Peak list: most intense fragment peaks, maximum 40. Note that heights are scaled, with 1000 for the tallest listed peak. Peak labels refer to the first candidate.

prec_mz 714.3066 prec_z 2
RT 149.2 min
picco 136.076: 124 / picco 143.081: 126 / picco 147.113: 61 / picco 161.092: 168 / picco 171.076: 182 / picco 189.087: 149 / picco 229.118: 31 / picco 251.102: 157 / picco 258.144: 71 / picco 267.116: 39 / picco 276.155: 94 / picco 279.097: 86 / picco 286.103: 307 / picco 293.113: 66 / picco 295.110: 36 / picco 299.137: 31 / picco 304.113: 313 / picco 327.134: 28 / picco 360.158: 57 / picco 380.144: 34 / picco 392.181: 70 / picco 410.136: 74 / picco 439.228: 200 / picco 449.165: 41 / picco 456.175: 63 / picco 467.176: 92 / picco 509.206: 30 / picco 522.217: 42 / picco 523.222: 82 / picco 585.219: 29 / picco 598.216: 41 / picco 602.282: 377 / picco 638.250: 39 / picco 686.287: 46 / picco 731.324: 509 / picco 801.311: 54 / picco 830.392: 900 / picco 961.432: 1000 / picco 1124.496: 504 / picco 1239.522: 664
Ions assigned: 147.113 = y1+, 276.155 = y2+, 602.282 = y4+, 731.324 = y5+, 830.392 = y6+, 961.432 = y7+, 1124.496 = y8+, 1239.522 = y9+, 189.087 = b2+, 304.113 = b3+, 467.176 = b4+, 598.216 = b5+, 258.144 = y2-H2O+, 171.076 = b2-H2O+, 286.103 = b3-H2O+, 449.165 = b4-H2O+, 161.092 = a2+, 229.118 = int VE, 251.102 = int DY-CO, 267.116 = int YM-CO, 279.097 = int DY, 293.113 = int EY, 295.110 = int YM, 299.137 = int YY-CO, 327.134 = int YY, 360.158 = int MVE, 380.144 = int TDY, 392.181 = int VEY, 410.136 = int DYM, 456.175 = int EYY, 509.206 = int DYMV, 523.222 = int YMVE, 585.219 = int EYYE, 136.076 = immonium Y
Likeliest peptide: STDYMVEYYEK (confidence 99%)
Calculated mass: 1426.5962 Da
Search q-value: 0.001
Protein: Enolase (eno, A0A2X0U5Q7)
Location: 283-293
Organism: Schaalia odontolytica
Neutral mass: 1426.599 Da
Stretches of unproven order: S1-T2

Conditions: Sample source (organism): Schaalia odontolytica. Cells grown 24 h in BHI; SDS boiling, freeze-thaw and washes to purify cell walls; mutanolysin release of cell wall proteins; FASP trypsin digestion; C18 cleanup; nanoLC-MS/MS on Orbitrap Fusion. enzyme=trypsin. MS instrument: Orbitrap Fusion.